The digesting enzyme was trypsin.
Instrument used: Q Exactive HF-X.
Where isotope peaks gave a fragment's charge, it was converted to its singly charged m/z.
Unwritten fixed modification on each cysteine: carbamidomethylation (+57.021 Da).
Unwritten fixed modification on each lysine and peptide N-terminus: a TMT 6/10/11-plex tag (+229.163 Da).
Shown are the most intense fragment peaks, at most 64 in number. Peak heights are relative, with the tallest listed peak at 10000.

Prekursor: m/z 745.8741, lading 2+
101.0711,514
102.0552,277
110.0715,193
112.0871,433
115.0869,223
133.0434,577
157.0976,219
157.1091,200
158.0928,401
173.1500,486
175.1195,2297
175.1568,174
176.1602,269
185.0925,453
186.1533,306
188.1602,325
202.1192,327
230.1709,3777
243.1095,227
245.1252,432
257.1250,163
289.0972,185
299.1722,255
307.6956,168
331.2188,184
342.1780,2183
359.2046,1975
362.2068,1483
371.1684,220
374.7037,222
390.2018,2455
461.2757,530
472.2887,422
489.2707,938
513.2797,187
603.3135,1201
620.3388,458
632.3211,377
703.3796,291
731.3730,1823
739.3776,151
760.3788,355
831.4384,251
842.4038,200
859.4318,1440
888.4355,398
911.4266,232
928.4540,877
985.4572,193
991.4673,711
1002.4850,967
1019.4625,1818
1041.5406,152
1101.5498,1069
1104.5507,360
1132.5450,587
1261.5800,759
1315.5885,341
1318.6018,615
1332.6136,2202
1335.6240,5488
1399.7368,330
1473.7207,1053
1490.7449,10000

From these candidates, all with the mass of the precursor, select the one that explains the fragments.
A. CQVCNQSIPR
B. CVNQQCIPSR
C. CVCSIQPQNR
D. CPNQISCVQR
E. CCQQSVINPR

Best fit: B
Matched b and y ion counts: 5 for A, 15 for B, 5 for C, 3 for D and 3 for E.

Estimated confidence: 99%
Ion assignments:
  101.07 imm. Q
  112.09 imm. R-NH3
  133.04 imm. C(cam)
  157.10 int. PS-CO
  157.11 y1-H2O
  158.09 y1-NH3
  175.12 y1
  185.09 int. PS
  230.17 intact tag
  243.11 int. NQ
  245.13 y2-NH3
  257.13 int. QQ
  289.10 int. QC
  342.18 y3-NH3
  359.20 y3
  362.21 a1
  371.17 int. NQQ
  390.20 b1
  461.28 a2
  472.29 y4
  489.27 b2
  603.31 b3
  632.32 y5
  703.38 a4
  731.37 b4
  760.38 y6
  831.44 a5
  842.40 b5-NH3
  859.43 b5
  888.44 y7
  985.46 y8-NH3
  991.47 a6
  1002.49 y8
  1019.46 b6
  1101.55 y9
  1104.55 a7
  1132.55 b7
  1490.74 precursor